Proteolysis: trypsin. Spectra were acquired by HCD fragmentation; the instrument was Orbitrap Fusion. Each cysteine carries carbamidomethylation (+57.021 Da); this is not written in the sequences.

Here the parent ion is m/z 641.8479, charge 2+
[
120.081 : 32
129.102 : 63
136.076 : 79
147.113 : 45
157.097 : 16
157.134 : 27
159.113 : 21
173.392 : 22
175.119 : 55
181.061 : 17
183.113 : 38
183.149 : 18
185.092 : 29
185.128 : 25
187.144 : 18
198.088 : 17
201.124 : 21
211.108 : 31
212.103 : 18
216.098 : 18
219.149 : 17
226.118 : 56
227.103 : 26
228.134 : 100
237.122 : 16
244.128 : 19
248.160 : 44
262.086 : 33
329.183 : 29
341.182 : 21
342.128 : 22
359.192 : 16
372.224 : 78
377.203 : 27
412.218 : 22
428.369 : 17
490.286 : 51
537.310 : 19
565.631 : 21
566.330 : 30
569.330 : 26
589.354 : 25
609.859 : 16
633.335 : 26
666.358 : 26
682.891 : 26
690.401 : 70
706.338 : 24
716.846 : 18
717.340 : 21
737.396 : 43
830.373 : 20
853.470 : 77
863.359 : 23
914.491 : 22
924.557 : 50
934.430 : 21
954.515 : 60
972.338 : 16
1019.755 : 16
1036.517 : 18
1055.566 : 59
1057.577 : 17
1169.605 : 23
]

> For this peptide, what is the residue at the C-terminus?
That is lysine (K).

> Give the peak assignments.
| m/z | ion |
|---|---|
| 228.134 | b2 |
| 136.076 | imm Y |
| 853.470 | y7 |
| 690.401 | y6 |
| 129.102 | y1-H2O |
| 954.515 | y8 |
| 1055.566 | y9 |
| 490.286 | y4 |
| 147.113 | y1 |
| 248.160 | y2 |
| 211.108 | b2-NH3 |
| 329.183 | b3 |
| 377.203 | y3 |
| 633.335 | precursor-NH3++ |
| 589.354 | y5 |
| 1169.605 | y10 |
| 412.218 | b4-H2O |
| 359.192 | y3-H2O |

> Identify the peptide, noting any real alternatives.
LNTTYTVIETK - 99%